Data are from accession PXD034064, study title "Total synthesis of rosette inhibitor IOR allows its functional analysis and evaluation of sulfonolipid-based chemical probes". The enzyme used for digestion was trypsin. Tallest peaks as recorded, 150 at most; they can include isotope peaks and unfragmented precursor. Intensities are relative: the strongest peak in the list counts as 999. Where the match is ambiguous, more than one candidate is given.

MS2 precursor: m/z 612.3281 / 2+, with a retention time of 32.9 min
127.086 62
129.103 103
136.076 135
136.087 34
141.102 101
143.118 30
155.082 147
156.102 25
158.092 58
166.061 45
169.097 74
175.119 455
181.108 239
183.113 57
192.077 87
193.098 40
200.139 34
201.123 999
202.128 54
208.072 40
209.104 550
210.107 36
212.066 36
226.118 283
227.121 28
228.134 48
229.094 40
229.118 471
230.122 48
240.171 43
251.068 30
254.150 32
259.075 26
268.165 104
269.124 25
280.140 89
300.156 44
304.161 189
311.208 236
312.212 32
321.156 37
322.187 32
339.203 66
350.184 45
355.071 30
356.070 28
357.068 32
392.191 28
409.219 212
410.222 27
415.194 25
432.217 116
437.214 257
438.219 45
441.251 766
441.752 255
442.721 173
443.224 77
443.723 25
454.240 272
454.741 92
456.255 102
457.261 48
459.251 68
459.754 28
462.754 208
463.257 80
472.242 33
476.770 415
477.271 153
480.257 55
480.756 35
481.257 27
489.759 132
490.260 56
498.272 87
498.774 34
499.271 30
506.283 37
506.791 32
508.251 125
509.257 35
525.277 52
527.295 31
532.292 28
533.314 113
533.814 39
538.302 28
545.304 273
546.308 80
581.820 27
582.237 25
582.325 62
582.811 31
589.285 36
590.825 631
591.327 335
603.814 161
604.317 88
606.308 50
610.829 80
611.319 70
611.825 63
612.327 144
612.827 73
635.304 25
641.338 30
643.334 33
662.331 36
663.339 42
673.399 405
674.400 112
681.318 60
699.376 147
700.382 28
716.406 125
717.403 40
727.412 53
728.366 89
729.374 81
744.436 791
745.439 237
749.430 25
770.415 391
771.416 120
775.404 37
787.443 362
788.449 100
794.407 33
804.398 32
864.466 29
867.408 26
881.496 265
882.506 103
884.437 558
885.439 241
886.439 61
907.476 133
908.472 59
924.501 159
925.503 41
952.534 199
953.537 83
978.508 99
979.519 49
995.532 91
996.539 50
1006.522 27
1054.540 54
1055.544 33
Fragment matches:
175.12: y1
304.16: y2
432.22: y3
545.30: y4
716.41: y5
787.44: y6
924.50: y7
462.75: y7++
995.53: y8
498.27: y8++
229.12: b2
300.16: b3
437.21: b4
508.25: b5
525.28: b9++
158.09: y1-NH3
415.19: y3-NH3
527.30: y4-H2O
699.38: y5-NH3
770.42: y6-NH3
907.48: y7-NH3
454.24: y7-NH3++
978.51: y8-NH3
489.76: y8-NH3++
662.33: b6-NH3
775.40: b7-NH3
201.12: a2
409.22: a4
480.26: a5
603.81: precursor-NH3++
612.33: precursor++
280.14: int(AHA)
322.19: int(IAH)
202.13: a2 isotope
230.12: b2 isotope
410.22: a4 isotope
438.22: b4 isotope
454.74: y7-NH3++ isotope
463.26: y7++ isotope
481.26: a5 isotope
490.26: y8-NH3++ isotope
498.77: y8++ isotope
499.27: y8++ 2nd isotope
509.26: b5 isotope
546.31: y4 isotope
604.32: precursor-NH3++ isotope
612.83: precursor++ isotope
700.38: y5-NH3 isotope
717.40: y5 isotope
771.42: y6-NH3 isotope
788.45: y6 isotope
908.47: y7-NH3 isotope
925.50: y7 isotope
979.52: y8-NH3 isotope
996.54: y8 isotope
Best match: DIAHAK[+43.0058]LQER (very likely, 90%)
PTMs: carbamylation on K6
Formula: C51H86N18O17
Monoisotopic mass: 1222.6418 Da
Precursor error: -0.2 ppm
Intensity explained: 41%
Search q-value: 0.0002
Protein: fumarate hydratase (PTSG_08200, F2UIA3)
Organism: Salpingoeca rosetta
Neutral mass: 1222.642 Da